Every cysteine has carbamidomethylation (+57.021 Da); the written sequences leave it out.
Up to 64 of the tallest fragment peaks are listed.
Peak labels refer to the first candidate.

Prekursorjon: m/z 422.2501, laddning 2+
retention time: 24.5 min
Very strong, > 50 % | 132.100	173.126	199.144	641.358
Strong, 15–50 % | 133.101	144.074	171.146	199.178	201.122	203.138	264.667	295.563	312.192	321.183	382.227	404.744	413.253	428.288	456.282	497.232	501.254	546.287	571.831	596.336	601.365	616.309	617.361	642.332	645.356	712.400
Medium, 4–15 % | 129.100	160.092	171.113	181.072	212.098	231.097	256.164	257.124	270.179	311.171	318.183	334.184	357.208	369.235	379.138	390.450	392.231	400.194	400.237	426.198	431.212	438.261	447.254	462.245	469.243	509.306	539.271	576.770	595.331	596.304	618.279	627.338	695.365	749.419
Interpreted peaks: 132.10 y1 +L; 203.14 y2 +A; 645.36 y7; 199.14 b2 +VV; 357.21 b4 +TG; 456.28 b5 +V; 641.36 b7 +AN; 712.40 b8 +A; 627.34 y7-H2O; 509.31 b6-H2O; 695.37 b8-NH3; 171.15 a2; 428.29 a5; 257.12 int. ANA
Call: VVTGVANAL - 95%
Elemental formula: C37H66N10O12; Matched intensity: 34%; Backbone bonds with an ion: 5 of 8; Protein: Hemoglobin fetal subunit beta (P02081); Residues: 132-140; Protein's organism: Bos taurus; Cleavage: one end was not made by the enzyme

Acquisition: Organism(s): Homo sapiens. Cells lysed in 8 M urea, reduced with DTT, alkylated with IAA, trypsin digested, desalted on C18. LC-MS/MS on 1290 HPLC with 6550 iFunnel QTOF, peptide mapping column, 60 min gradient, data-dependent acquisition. Sample details: strain: HepaRG; material: differentiated HepaRG cells. Protein cleavage by trypsin. The instrument was 6550 iFunnel Q-TOF LC/MS.